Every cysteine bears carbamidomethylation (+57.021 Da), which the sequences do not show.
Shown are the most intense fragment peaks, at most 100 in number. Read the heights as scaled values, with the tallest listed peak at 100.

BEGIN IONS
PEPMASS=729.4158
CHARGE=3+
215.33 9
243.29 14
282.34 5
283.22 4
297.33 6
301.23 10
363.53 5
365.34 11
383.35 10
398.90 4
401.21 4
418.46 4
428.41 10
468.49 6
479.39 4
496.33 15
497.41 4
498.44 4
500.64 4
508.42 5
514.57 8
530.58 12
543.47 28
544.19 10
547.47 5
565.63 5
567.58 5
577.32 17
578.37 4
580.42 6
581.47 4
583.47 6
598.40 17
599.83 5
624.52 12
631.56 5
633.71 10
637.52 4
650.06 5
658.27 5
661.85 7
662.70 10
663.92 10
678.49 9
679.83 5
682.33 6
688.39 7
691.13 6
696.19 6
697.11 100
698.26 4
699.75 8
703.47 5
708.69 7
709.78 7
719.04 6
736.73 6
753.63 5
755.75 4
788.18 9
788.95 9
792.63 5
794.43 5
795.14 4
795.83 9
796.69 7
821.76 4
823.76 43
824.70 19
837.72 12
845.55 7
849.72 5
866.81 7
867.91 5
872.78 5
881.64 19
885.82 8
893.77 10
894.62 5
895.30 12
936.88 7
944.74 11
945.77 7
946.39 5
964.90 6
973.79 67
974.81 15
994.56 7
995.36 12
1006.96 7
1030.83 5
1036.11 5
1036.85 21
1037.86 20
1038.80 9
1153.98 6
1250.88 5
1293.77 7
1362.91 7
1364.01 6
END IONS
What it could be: no peptide assigned
Measured neutral mass: 2185.226 Da

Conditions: Sample source (organism): Mus musculus. Anti-FLAG immunopurification from whole cell extracts, SDS-PAGE with silver staining, shotgun LC-MS/MS on an LTQ Orbitrap. Sample conditions: strain: Neuro2A; material: anti-FLAG immunoprecipitate from whole cell extract; extract: anti-FLAG affinity purification, SDS-PAGE. Digestion enzyme: trypsin. These spectra were measured on LTQ Orbitrap. Fragment m/z values are accurate only to about 0.5.